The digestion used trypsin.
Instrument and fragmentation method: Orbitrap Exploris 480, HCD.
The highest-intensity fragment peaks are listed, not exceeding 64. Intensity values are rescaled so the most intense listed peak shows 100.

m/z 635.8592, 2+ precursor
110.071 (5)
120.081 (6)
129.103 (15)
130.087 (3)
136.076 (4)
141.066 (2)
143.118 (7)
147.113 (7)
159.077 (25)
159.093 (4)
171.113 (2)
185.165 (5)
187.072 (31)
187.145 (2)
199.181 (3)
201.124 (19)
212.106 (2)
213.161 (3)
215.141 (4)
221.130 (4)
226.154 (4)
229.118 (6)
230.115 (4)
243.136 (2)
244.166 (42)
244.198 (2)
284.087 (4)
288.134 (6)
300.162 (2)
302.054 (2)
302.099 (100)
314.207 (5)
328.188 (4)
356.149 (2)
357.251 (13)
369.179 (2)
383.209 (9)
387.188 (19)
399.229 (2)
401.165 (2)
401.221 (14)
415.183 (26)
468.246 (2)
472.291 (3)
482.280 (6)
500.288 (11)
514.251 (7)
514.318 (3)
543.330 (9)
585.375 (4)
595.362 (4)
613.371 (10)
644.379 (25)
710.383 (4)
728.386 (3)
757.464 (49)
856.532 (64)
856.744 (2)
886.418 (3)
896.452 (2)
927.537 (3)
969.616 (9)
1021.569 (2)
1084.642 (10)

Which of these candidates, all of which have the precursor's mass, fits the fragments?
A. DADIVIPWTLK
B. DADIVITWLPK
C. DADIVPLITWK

Best fit: B
The number of matched b and y ions is 10 for A, 14 for B and 9 for C.

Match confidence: very strong
Annotation:
  129.103 y1-H2O
  130.087 y1-NH3
  147.113 y1
  159.077 a2
  159.093 immonium W
  185.165 int(IV-CO)
  187.072 b2
  187.145 int(IT-CO)
  201.124 int(DI-CO)
  213.161 int(IV)
  215.141 int(IT)
  226.154 y2-H2O
  229.118 int(DI)
  244.166 y2
  284.087 b3-H2O
  288.134 int(TW)
  302.099 b3
  314.207 int(VIT)
  328.188 int(DIV)
  357.251 y3
  383.209 int(ITW-H2O)
  387.188 a4
  401.221 int(ITW)
  415.183 b4
  500.288 int(VITW)
  514.251 b5
  543.330 y4
  644.379 y5
  728.386 b7
  757.464 y6
  856.532 y7
  896.452 b8-H2O
  969.616 y8
  1084.642 y9